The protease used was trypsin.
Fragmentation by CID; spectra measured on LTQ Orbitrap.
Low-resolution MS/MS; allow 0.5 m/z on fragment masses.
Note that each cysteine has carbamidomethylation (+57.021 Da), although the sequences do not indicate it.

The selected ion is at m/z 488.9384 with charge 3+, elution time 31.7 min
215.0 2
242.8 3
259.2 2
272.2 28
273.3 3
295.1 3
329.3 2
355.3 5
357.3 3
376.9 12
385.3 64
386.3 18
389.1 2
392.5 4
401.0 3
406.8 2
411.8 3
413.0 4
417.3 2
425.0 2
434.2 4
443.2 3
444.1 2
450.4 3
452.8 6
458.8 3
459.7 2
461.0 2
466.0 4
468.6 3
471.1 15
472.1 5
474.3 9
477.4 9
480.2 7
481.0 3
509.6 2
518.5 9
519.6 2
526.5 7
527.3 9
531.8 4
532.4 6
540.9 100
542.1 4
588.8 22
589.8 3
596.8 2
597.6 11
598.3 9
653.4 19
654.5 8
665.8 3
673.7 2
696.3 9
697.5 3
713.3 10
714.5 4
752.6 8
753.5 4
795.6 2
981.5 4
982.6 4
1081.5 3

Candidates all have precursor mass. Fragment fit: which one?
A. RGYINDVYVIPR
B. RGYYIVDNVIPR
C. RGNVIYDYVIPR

(B)
Ion matches (b and y): 8 for A, 14 for B and 8 for C.

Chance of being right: 99%
Fragment ions:
272.2  y2
357.3  y6^2
376.9  b6^2
385.3  y3
386.3  y3 isotope
406.8  y7^2
434.2  b7^2
540.9  b9^2
597.6  b10^2
598.3  y5
653.4  b5
654.5  b5 isotope
696.3  y6-17
697.5  y6-17 isotope
713.3  y6
714.5  y6 isotope
981.5  b8